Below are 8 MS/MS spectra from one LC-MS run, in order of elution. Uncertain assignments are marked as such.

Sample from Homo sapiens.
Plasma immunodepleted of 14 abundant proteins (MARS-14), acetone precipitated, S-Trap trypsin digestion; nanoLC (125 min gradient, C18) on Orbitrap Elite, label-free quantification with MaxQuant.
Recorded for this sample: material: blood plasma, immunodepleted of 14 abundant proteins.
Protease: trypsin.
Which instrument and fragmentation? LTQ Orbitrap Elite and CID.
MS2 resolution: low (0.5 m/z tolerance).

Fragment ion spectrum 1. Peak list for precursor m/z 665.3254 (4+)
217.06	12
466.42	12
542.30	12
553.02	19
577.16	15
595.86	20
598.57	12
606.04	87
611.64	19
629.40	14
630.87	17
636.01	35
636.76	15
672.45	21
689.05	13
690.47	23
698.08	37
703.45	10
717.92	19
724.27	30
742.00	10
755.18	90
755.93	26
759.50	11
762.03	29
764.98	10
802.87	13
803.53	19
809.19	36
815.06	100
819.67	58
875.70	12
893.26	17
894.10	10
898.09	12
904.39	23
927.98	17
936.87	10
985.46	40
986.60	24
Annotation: y10(2+) = 606.04; y12(2+) +AI = 698.08; y13(2+) +N = 755.18; y14(2+) +E = 819.67; y15(2+) +F = 893.26; y15(3+) = 595.86; y16(2+) +S = 936.87; y17(2+) +P = 985.46; y21(3+) = 815.06; b2 +TD = 217.06; b5 +C(cam)LS = 577.16; b6 +L = 690.47; b16(2+) = 875.70
Peptide candidates:
- TDC(cam)LSLPSFENAIPM(ox)GEKKDVYK [high]
Modifications: carbamidomethylation on C3 and oxidation on M15
Theoretical neutral mass: 2657.2717 Da
Cleavages seen: 10 of 22
From protein: Complement factor H (CFH, P08603)
Observed mass: 2657.272 Da
Residues whose order the peaks leave open: T1-D2, C3-S5, A12-I13, P14-G16, E17-K23

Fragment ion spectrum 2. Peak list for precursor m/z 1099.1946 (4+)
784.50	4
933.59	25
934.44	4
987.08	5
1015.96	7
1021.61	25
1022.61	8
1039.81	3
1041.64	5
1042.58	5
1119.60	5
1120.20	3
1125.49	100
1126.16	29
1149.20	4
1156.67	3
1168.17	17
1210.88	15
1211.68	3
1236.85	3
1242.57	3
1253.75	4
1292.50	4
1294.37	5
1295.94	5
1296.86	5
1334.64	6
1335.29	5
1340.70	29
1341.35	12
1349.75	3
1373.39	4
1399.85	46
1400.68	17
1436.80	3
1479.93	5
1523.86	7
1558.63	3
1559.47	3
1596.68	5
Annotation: y6 = 784.50; y17(2+) = 1041.64; y19(2+) +DD = 1156.67; y20(2+) +C(cam) = 1236.85; y23(2+) +PDN = 1399.85; y26(2+) +ASC(cam) = 1558.63; y28(3+) +PC(cam) = 1125.49; y30(3+) +GA = 1168.17; y31(3+) +Q = 1210.88; b9 = 1021.61; b12 +PC(cam)A = 1349.75; b13 +S = 1436.80; b14 +C(cam) = 1596.68; b8-17 or y23(3+) = 933.59; b9 13C = 1022.61
Peptide candidates:
- LYVPYEQGAPC(cam)ASC(cam)PDNC(cam)DDGLC(cam)TNGC(cam)KYEDLYSNC(cam)K [high]
Modifications: carbamidomethylation on C11, carbamidomethylation on C14, carbamidomethylation on C18, carbamidomethylation on C23, carbamidomethylation on C27 and carbamidomethylation on C36
Theoretical neutral mass: 4392.7473 Da
Cleavages seen: 11 of 36
From protein: Cysteine-rich secretory protein 3 (CRISP3, P54108)
Observed mass: 4392.749 Da
Residues whose order the peaks leave open: L1-E6, G8-A9, P10-C11, P15-N17, G21-D31, L32-K37

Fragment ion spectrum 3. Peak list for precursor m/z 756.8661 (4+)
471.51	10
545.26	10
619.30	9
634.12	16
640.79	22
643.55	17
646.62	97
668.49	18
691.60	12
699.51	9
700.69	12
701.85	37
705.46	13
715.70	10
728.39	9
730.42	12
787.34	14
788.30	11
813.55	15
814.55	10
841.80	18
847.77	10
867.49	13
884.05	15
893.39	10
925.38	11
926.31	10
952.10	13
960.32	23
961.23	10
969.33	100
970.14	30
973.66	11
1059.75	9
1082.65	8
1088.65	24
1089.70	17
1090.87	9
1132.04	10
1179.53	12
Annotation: y5 = 668.49; y7 +QA = 867.49; y13(2+) = 813.55; y16(2+) +PTL = 969.33; y16(3+) = 646.62; b9(2+) = 471.51; b10 +F = 1088.65; b13(2+) +PTL = 700.69; b21(2+) = 1179.53; b23(3+) +YE = 884.05; b7-17 = 730.42; b13-18(2+) = 691.60; b10 13C = 1089.70
Peptide candidates:
- KSDVGFLPPFPTLDPEEKC(cam)QAYESNR [high]
Modifications: carbamidomethylation on C19
Theoretical neutral mass: 3023.4335 Da
Cleavages seen: 6 of 25
From protein: Afamin (AFM, P43652)
Observed mass: 3023.435 Da
Residues whose order the peaks leave open: K1-P9, P11-L13, D14-C19, Q20-A21, Y22-E23, S24-R26

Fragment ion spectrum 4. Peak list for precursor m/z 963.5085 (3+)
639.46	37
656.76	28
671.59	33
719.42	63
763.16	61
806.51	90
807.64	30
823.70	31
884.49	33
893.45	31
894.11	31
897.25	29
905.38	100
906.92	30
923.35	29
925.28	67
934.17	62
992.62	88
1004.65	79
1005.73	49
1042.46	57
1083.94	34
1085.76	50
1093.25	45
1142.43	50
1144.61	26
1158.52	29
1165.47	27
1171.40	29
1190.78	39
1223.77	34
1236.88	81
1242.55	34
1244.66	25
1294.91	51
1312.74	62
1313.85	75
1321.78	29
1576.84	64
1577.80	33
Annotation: y7 = 719.42; y8 +S = 806.51; y10 +VV = 1004.65; y12 +SV = 1190.78; y13(2+) +S = 639.46; y16 +PDS = 1576.84; b12 = 1312.74; b14(2+) +PD = 763.16; b17(2+) +SSS = 893.45; b19(2+) +VV = 992.62; b20(2+) +V = 1042.46; b21(2+) +S = 1085.76; b8-17 or b17-18(2+) = 884.49; y8 13C = 807.64; y10 13C = 1005.73; y16 13C = 1577.80
Peptide candidates:
- EKTGPMKEINLAPDSSSVVVSGLMVATK [high]
Modifications: none
Theoretical neutral mass: 2887.5035 Da
Cleavages seen: 9 of 27
From protein: Fibronectin (FN1, P02751)
Observed mass: 2887.504 Da
Residues whose order the peaks leave open: E1-A12, P13-D14, G22-K28

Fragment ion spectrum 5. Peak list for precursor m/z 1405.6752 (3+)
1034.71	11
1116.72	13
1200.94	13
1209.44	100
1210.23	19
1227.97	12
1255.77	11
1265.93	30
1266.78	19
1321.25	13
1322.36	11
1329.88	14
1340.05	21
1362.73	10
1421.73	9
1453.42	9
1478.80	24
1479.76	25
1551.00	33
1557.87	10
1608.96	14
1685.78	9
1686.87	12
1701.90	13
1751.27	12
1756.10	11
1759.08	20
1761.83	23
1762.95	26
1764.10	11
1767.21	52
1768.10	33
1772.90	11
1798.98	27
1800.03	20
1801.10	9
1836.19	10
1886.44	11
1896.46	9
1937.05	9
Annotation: y8 = 1034.71; y11 +QQM = 1421.73; y12 +G = 1478.80; y15 +PSV = 1761.83; y22(2+) = 1209.44; y23(2+) +L = 1265.93; y24(2+) +Q = 1329.88; y29(2+) = 1551.00; y33(2+) = 1767.21; y37(3+) = 1340.05; b15 = 1557.87; b16 +Q = 1685.78; b17 +L = 1798.98; b24(2+) = 1227.97; y12 13C = 1479.76; y15 13C = 1762.95; b17 13C = 1800.03
Peptide candidates:
- TPFVTHPGYDTGNGIQLPGTSGQQPSVGQQMIFEEHGFR [low]
Observed mass: 4214.004 Da

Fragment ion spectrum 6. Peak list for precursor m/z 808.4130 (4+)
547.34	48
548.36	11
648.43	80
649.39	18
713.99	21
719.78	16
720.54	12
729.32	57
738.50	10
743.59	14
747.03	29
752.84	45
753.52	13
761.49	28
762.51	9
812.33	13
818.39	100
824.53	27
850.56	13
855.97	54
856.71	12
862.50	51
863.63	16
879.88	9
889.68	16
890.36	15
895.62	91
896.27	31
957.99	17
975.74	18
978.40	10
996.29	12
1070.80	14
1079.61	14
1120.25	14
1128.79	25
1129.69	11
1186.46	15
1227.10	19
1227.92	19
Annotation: y4 = 547.34; y5 +T = 648.43; y6 +I = 761.49; y7 +T = 862.50; y8 +L = 975.74; b19(2+) = 1128.79; b19(3+) = 752.84; y18(3+) or b18(3+) = 719.78; y4 13C = 548.36; y5 13C = 649.39; y6 13C = 762.51; y7 13C = 863.63
Peptide candidates:
- QGDVEC(cam)QRTEC(cam)IKPVVQEVLTITPFQR [high]
Modifications: carbamidomethylation on C6 and carbamidomethylation on C11
Theoretical neutral mass: 3229.6224 Da
Cleavages seen: 5 of 26
From protein: Complement component C6 (C6, P13671)
Observed mass: 3229.623 Da
Residues whose order the peaks leave open: Q1-V19, P24-R27

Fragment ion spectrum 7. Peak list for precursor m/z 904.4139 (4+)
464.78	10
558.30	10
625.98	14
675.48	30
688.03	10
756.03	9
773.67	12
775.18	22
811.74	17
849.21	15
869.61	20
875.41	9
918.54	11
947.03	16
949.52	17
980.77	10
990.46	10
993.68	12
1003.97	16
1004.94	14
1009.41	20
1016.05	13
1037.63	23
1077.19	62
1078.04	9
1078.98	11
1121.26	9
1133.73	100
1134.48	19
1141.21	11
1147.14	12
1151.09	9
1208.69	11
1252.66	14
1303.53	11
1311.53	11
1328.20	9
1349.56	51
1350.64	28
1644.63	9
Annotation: y8 = 1009.41; y11 +PDQ = 1349.56; y15(2+) = 918.54; b9 = 1134.48; b16(2+) = 947.03; b18(2+) +ME = 1077.19; b19(2+) +L = 1133.73; b19(3+) = 756.03; b22(3+) +PDQ = 869.61; b27(3+) = 1078.98; y11(2+) or b17(3+) = 675.48; b22(2+) or b11-17 = 1303.53; y11 13C = 1350.64
Peptide candidates:
- M(ox)RKDDIMLDEGMLQSLMELPDQYNYGMYAK [low]
- MRKDDIM(ox)LDEGMLQSLMELPDQYNYGMYAK [very low]
- MRKDDIMLDEGM(ox)LQSLMELPDQYNYGMYAK [very low]
These differ only in where the modification sits.
From protein: Complement component C8 alpha chain (C8A, P07357)
Observed mass: 3613.626 Da

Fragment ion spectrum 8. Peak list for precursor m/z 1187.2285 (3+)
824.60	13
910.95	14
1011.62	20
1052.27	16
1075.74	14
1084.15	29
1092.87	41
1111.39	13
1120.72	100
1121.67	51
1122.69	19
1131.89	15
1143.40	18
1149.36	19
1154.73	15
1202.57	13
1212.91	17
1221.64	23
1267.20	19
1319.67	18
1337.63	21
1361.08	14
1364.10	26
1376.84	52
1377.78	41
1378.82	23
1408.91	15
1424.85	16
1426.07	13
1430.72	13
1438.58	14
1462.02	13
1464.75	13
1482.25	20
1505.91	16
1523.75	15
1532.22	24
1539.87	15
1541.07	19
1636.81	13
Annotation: y10 = 1120.72; y12 +QA = 1319.67; y13 +G = 1376.84; y14 +Y = 1539.87; b17(2+) = 1092.87; b25(2+) = 1482.25; y10 13C = 1121.67; y13 13C = 1377.78
Peptide candidates:
- DPKEYANQFM(ox)WEYSTNYGQAPLSLLVSYTK [low]
Observed mass: 3558.664 Da